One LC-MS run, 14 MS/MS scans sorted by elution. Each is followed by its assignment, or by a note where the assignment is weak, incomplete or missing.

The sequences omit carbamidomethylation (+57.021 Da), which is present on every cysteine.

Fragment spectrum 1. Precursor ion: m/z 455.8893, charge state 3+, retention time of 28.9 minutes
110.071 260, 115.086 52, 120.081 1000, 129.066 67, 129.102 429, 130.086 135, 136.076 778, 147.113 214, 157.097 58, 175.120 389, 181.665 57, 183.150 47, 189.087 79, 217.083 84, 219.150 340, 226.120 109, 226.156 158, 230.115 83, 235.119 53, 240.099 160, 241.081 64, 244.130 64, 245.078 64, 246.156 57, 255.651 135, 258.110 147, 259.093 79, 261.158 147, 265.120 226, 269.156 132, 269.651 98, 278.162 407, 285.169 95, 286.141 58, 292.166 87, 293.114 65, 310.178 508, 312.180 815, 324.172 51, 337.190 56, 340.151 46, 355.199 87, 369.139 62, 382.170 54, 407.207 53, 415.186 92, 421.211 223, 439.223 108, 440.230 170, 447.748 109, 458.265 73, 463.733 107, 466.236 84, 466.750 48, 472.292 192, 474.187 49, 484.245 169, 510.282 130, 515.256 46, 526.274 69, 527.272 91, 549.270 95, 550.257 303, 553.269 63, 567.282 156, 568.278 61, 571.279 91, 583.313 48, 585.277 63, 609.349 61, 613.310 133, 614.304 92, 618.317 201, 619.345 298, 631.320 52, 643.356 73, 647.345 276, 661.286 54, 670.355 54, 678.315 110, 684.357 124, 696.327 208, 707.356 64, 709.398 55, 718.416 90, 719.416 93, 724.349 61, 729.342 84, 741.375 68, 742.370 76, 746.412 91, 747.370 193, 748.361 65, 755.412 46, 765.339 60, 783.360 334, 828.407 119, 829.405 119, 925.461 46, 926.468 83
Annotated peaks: imm. Y (136.076); y2 (310.178); y1-H2O (129.102); y6 (783.360); y4-NH3 (550.257); y3-H2O (421.211); y1 (147.113); y5 (696.327); b4 (484.245); b2 (226.156); y4 (567.282); y1-NH3 (130.086); y5-H2O (678.315); y3 (439.223); y4-H2O (549.270); b3 (355.199); b5++ (292.166); b4-H2O (466.236); y6-H2O (765.339); b3-H2O (337.190); b6 (670.355); internal SEQE (474.187); b5 (583.313); y5-NH3++ (340.151)
Likeliest peptide: PKEEVSEQEYK (confident)
Mods: none
Intensity explained: 31%
Backbone bonds with an ion: 9 of 10

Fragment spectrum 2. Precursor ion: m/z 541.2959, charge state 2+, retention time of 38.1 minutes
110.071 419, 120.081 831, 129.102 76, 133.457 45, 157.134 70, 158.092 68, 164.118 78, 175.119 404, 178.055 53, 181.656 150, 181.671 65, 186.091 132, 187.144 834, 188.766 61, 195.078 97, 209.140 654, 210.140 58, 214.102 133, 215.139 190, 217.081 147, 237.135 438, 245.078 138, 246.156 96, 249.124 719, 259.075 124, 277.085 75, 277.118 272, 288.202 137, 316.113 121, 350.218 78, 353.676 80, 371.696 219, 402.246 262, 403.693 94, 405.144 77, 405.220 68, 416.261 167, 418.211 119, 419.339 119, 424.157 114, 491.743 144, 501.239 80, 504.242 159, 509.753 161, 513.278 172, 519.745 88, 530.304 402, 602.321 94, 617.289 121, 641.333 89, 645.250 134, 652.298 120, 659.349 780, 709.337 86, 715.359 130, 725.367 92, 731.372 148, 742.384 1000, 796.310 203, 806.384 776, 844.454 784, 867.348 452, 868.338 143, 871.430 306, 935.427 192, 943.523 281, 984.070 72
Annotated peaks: y8 (844.454); a2 (209.140); b2 (237.135); imm. H (110.071); y1 (175.119); y9 (943.523); y5-H2O (513.278); y4 (416.261); y7 (731.372); internal EAD (316.113); y6 (602.321); b3 (350.218); y1-NH3 (158.092)
Likeliest peptide: HVLEADAAVR selected as M+1 (confident)
Mods: none
Intensity explained: 25%
Backbone bonds with an ion: 6 of 9

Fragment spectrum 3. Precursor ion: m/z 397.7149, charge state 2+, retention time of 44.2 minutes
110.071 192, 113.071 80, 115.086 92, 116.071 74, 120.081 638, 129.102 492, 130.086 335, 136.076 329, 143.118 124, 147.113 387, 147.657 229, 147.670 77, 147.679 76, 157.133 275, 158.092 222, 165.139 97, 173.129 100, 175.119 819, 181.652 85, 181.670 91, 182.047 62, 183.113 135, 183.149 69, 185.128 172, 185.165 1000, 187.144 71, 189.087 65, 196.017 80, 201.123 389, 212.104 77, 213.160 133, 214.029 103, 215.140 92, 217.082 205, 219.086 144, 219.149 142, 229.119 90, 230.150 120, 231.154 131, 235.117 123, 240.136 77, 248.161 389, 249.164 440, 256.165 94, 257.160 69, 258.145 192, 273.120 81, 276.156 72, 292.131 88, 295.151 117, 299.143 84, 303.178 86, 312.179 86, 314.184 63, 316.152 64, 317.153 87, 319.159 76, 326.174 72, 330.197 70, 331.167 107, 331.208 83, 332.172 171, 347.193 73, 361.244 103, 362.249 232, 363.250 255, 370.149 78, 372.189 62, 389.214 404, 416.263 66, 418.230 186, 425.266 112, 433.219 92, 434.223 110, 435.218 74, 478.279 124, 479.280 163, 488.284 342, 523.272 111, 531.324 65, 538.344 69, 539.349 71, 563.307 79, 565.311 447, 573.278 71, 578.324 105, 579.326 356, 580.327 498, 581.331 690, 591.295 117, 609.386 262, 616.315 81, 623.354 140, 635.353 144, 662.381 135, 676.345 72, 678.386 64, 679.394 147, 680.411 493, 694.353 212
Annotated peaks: y1 (175.119); imm. F (120.081); y5 (565.311); a2 (201.123); y1-NH3 (158.092); y6 (694.353); y4 (478.279); b2 (229.119); y3 (331.208); y6-H2O (676.345); y2-NH3 (257.160); b3 (316.152); y3-NH3 (314.184)
Likeliest peptide: VESFGVR selected as M+1 (confident)
Mods: none
Intensity explained: 19%
Backbone bonds with an ion: 5 of 6

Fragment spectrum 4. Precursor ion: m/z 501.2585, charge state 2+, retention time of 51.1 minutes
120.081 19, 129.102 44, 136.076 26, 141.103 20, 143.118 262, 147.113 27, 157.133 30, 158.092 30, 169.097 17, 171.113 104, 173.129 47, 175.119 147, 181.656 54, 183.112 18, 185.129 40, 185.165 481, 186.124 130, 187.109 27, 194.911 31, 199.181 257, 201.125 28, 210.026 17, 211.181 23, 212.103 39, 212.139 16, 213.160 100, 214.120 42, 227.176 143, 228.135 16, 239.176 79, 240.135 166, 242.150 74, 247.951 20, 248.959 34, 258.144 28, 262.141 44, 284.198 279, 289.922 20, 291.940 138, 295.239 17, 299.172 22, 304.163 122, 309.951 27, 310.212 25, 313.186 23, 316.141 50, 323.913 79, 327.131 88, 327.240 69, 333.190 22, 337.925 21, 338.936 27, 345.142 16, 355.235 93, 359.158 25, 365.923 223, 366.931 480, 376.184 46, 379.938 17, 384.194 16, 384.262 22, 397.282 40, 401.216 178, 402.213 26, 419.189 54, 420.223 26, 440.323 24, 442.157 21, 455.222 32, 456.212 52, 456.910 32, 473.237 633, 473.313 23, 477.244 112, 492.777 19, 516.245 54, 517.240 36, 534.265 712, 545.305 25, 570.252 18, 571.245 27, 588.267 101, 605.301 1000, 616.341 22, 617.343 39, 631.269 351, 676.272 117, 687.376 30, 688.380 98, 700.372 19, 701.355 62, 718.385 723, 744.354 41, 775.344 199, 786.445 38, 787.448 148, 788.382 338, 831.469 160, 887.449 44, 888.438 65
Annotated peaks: a2 (199.181); y6 (775.344); y3 (401.216); y1 (175.119); b2 (227.176); y2 (304.163); y5 (676.272); y7 (888.438); y4 (516.245); y1-NH3 (158.092); y3-NH3 (384.194)
Likeliest peptide: LLVCDPER (fairly confident)
Mods: only the fixed ones
Intensity explained: 13%
Backbone bonds with an ion: 7 of 7
Peptide ends: one end was not made by the enzyme

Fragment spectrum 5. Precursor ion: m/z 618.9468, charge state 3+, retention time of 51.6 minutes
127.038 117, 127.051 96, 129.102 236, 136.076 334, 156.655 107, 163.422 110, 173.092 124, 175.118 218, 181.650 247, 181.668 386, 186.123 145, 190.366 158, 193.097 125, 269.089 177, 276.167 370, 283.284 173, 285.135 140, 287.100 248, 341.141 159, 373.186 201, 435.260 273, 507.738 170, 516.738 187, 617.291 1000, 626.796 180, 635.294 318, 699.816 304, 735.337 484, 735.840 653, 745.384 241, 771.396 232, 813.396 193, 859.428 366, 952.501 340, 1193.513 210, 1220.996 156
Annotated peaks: y5 (617.291); y12++ M+1 (735.840); y12++ (735.337); y2 (276.167); y7 (859.428); imm. Y (136.076); y10++ (635.294); y11++ (699.816); b3 (287.100); y6 (745.384); y1 (175.118); y8-NH3++ (516.738); b3-H2O (269.089)
Likeliest peptide: GDNVAEGYW[Trp->Kynurenin]NKPDETR (fairly confident)
Mods: oxidation to kynurenine on W9
Intensity explained: 53%
Backbone bonds with an ion: 9 of 15

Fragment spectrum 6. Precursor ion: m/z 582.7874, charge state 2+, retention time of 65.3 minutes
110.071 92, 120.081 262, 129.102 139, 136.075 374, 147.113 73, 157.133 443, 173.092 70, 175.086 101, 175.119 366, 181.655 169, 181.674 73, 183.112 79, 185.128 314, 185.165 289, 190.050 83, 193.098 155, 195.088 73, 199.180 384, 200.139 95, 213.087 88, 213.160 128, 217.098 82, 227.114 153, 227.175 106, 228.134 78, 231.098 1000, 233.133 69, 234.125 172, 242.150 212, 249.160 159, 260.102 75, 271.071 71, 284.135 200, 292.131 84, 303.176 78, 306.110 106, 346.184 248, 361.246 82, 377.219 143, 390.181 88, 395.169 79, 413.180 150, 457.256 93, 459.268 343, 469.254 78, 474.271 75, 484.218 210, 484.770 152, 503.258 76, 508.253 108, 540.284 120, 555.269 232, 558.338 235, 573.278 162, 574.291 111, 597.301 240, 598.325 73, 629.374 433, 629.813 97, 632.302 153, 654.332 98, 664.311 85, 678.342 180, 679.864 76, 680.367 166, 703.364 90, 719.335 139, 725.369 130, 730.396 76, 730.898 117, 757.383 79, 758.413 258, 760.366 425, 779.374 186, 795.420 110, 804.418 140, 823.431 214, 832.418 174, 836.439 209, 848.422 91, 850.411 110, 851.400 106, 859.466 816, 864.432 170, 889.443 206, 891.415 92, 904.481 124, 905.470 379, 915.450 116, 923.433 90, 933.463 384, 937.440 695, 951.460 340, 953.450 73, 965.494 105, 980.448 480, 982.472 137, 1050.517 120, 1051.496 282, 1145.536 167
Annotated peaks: y9 (980.448); a2 (157.133); y7 (760.366); imm. Y (136.075); b2 (185.128); y10 (1051.496); y6 (597.301); b3 (242.150); y5 (484.218); y3 (284.135); y2 (227.114); y4 (413.180); imm. H (110.071); y8 (923.433); internal AGY (292.131); y4-H2O (395.169)
Likeliest peptide: LAGYYLAEGHA (confident)
Mods: none
Intensity explained: 21%
Backbone bonds with an ion: 9 of 10
Peptide ends: one end was not made by the enzyme

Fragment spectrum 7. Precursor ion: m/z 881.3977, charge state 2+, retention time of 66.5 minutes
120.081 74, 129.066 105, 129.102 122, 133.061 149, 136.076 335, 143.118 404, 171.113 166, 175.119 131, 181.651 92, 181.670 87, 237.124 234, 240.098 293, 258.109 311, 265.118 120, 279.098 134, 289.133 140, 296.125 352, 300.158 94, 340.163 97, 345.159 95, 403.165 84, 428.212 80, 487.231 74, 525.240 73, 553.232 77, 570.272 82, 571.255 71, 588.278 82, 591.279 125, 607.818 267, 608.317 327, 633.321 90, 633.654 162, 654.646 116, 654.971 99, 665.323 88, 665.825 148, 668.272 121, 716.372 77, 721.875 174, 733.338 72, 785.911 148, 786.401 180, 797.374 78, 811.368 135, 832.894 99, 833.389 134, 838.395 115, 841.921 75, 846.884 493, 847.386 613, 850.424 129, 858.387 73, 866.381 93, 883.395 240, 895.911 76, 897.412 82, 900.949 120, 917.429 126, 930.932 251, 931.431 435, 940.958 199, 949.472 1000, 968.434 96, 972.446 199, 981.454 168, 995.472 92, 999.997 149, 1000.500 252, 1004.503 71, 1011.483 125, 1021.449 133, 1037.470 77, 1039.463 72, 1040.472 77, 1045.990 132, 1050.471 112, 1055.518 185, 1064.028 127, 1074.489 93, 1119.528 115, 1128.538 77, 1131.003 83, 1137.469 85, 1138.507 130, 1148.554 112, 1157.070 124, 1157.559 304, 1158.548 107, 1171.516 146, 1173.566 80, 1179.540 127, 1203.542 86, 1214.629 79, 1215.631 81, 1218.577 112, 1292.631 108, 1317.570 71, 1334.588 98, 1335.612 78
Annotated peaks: a2 (143.118); y2 (296.125); imm. Y (136.076); y8 (883.395); b2 (171.113); y1 (133.061); y10 (1171.516); y2-NH3 (279.098); y9 (1011.483); b5 (591.279); b11 (1218.577); y11 (1334.588); b3 (300.158); y8-NH3 (866.381); b4 (428.212); imm. F (120.081); y11-NH3 (1317.570)
Likeliest peptide: GIEQYCKPGANFTYN (confident)
Mods: only the fixed ones
Intensity explained: 18%
Backbone bonds with an ion: 9 of 14
Peptide ends: one end was not made by the enzyme

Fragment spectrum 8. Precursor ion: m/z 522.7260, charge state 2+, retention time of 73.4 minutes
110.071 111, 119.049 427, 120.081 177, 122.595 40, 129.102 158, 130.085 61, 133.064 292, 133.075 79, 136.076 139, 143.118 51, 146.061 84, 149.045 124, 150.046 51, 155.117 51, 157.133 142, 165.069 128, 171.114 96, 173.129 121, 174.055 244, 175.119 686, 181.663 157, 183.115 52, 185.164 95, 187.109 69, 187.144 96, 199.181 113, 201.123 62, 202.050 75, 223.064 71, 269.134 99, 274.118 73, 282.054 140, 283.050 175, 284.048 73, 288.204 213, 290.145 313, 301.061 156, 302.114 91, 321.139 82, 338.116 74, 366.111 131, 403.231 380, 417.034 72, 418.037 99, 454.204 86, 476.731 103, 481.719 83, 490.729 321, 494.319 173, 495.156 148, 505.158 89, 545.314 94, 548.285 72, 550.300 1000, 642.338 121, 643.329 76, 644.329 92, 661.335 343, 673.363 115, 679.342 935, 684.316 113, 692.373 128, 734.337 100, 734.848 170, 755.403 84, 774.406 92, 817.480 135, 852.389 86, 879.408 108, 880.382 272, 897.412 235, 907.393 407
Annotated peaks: y4 (550.300); y5 (679.342); y1 (175.119); y3 (403.231); y5-H2O (661.335); p-CH4SO++ (490.729); y2 (290.145); y6-NH3 (880.382); y6 (897.412); imm. F (120.081); b3 (495.156); b2 (366.111); y6-H2O (879.408); b2-CH4SO (302.114); a2 (338.116)
Likeliest peptide: M[Oxidation]W[Dioxidation]EFLDR (fairly confident)
Mods: oxidation on M1 and dioxidation on W2
Intensity explained: 43%
Backbone bonds with an ion: 6 of 6

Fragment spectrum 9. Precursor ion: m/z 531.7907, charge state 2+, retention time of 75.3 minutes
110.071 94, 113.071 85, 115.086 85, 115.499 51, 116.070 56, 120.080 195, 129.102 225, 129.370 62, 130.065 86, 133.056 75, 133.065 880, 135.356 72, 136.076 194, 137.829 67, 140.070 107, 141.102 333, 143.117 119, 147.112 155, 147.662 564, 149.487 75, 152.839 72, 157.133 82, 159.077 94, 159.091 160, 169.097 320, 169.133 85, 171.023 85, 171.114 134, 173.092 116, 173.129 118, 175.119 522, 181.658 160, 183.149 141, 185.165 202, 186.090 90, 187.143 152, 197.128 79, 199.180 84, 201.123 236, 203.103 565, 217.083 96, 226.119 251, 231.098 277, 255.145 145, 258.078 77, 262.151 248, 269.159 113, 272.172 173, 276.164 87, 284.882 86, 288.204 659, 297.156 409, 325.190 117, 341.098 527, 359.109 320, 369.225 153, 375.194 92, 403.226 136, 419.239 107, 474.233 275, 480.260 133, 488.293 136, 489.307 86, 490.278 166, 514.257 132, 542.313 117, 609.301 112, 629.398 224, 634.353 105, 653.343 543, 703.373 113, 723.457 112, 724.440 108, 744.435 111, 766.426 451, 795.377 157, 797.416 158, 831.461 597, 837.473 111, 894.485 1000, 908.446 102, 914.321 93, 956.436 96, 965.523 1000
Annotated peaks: y8 (894.485); y9 (965.523); y5 (653.343); y1 (175.119); y6 (766.426); b4 (297.156); a2 (141.102); b2 (169.097); b3 (226.119); imm. F (120.080); imm. Y (136.076); y2 (272.172); y4 (490.278); y2-NH3 (255.145); a4 (269.159); y3 (419.239)
Likeliest peptide: PAGALYAFPR (confident)
Mods: none
Intensity explained: 34%
Backbone bonds with an ion: 9 of 9

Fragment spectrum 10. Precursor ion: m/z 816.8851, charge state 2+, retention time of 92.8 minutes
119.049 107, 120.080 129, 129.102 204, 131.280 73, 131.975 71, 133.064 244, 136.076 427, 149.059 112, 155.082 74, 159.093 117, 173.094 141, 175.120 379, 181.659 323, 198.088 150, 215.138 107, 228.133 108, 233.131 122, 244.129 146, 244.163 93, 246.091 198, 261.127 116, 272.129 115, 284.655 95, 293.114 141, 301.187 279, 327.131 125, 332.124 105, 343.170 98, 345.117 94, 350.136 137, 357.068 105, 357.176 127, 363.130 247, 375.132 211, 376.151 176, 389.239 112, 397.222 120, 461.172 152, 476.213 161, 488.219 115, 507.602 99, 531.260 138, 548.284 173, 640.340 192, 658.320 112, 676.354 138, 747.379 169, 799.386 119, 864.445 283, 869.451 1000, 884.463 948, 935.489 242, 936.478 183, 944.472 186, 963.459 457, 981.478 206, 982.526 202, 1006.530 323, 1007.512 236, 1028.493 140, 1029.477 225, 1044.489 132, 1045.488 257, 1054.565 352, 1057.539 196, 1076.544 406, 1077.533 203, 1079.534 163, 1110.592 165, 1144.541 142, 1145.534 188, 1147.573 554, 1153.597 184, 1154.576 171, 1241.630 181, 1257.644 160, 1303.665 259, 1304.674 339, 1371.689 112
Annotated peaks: imm. Y (136.076); y10 (1006.530); y8 (864.445); y9 (935.489); y1-H2O (129.102); y11 (1153.597); b4-H2O (461.172); b3 (350.136); imm. F (120.080); y3 (389.239); b3-H2O (332.124)
Likeliest peptide: EGYEFAAASMSVIEK selected as M+1 (fairly confident)
Mods: none
Intensity explained: 14%
Backbone bonds with an ion: 6 of 14

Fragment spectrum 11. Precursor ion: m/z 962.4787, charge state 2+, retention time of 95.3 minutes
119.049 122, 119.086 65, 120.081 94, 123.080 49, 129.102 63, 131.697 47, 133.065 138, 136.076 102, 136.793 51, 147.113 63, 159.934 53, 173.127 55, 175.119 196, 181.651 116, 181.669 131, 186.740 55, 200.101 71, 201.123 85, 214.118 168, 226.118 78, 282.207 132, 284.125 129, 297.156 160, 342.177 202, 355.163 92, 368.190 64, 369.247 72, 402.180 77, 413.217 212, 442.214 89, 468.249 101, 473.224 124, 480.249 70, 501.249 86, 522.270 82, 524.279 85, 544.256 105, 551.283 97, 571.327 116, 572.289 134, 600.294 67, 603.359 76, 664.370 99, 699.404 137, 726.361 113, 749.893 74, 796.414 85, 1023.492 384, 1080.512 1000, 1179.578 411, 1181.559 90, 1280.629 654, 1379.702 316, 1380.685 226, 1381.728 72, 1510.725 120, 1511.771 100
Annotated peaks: y9 (1080.512); y11 (1280.629); y10 (1179.578); y8 (1023.492); y12 (1379.702); b6 (413.217); b5 (342.177); y1 (175.119); b3 (214.118); y13 (1510.725); b9-H2O (726.361); b7 (544.256); imm. F (120.081); internal VT (201.123); y4 (522.270); internal PQ (226.118); internal VT-CO (173.127)
Likeliest peptide: AAAAGAMVTVGPQFEEFAR selected as M+1 (confident)
Mods: none
Intensity explained: 53%
Backbone bonds with an ion: 10 of 18

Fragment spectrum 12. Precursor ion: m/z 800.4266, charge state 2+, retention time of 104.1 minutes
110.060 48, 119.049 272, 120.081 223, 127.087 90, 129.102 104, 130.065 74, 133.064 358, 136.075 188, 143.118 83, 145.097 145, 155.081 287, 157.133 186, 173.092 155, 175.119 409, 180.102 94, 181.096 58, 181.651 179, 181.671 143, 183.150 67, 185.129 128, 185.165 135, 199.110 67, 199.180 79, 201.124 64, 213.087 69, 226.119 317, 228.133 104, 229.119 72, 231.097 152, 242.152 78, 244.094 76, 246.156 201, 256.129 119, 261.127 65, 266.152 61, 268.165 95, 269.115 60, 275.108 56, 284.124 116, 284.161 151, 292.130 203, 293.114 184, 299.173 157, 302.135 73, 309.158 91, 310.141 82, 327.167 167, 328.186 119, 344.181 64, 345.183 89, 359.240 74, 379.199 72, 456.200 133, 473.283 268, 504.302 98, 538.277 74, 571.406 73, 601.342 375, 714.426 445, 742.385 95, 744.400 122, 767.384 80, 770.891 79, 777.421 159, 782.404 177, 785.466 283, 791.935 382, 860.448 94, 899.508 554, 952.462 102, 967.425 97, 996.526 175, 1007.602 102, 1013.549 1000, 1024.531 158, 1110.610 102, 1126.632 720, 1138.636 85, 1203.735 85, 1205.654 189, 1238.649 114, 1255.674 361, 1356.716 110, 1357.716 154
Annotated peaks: y9 (1013.549); y10 (1126.632); y8 (899.508); y6 (714.426); y1 (175.119); y5 (601.342); y11 (1255.674); b3-H2O (226.119); b2-H2O (155.081); y7 (785.466); y4 (473.283); y2 (246.156); internal AL-CO (157.133); y9-NH3 (996.526); b4-H2O (327.167); internal NAL (299.173); b2 (173.092); y12 M+1 (1357.716); internal TE (231.097); a2 (145.097); internal AL (185.129); internal ATE-H2O (284.124); y11-NH3 (1238.649); y12 (1356.716); internal LN (228.133); internal LQ (242.152); y3 (359.240); internal ATE (302.135); internal TE-H2O (213.087); internal TEL (344.181)
Likeliest peptide: ATATELNNALQNLAR (confident)
Mods: none
Intensity explained: 54%
Backbone bonds with an ion: 13 of 14
Peptide ends: one end was not made by the enzyme

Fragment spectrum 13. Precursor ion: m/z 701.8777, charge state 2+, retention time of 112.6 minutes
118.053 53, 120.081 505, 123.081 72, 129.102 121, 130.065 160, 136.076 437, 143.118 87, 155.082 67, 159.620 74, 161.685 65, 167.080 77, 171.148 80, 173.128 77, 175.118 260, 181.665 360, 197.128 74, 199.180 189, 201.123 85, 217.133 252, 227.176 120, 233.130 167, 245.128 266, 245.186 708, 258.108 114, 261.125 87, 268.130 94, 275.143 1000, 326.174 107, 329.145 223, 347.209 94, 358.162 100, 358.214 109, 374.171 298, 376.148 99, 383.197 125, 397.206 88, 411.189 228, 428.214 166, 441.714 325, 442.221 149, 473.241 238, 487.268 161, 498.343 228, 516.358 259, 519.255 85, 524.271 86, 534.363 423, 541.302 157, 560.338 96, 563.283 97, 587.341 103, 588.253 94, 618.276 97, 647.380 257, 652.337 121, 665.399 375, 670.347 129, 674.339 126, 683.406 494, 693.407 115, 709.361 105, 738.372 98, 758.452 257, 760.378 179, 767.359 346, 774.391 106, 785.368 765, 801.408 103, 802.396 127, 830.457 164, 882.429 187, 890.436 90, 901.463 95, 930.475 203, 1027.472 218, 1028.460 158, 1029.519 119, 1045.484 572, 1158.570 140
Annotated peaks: b7 (785.368); y2 (245.186); b9 (1045.484); imm. Y (136.076); b7-H2O (767.359); b4-NH3 (411.189); b3 (329.145); b9-H2O (1027.472); b8 (882.429); b4 (428.214); b9-NH3 (1028.460); b5 (541.302); b10 (1158.570); b6 (670.347); b6-H2O (652.337); y2-H2O (227.176); b2 (258.108); internal LED (358.162); internal DPY (376.148); b5-NH3 (524.271)
Likeliest peptide: QEAVLEDPYILL (confident)
Mods: none
Intensity explained: 33%
Backbone bonds with an ion: 9 of 11
Peptide ends: one end was not made by the enzyme

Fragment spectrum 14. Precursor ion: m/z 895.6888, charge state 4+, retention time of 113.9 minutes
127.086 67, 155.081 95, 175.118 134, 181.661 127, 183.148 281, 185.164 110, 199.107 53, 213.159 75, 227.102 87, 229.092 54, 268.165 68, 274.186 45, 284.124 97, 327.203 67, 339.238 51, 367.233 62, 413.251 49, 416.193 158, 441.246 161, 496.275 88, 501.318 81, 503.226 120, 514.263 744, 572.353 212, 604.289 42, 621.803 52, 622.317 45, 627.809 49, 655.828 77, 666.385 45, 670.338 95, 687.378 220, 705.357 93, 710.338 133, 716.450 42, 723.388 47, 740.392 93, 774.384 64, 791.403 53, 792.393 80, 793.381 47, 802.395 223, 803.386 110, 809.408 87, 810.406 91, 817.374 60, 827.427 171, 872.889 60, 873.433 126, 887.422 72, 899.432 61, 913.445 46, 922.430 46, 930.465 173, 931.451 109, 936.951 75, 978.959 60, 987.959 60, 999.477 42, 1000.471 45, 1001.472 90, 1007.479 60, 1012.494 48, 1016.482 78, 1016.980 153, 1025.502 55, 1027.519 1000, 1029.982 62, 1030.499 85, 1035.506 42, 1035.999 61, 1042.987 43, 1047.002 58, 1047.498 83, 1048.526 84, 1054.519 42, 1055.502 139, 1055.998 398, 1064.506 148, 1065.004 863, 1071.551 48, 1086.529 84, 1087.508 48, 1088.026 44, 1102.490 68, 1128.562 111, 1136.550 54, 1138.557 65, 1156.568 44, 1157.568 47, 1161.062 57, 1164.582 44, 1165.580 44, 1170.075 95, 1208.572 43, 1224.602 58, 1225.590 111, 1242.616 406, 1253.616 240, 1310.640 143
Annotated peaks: no ion series assigned
Likeliest peptide: unassigned

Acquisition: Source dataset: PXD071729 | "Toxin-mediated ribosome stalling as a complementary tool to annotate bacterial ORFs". Organism: Mycobacterium tuberculosis H37Rv. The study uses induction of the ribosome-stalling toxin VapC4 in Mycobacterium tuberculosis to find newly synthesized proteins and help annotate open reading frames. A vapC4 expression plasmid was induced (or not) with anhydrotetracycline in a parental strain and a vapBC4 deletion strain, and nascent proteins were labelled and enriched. The enzyme used for digestion was trypsin. Spectrometer: Orbitrap Eclipse.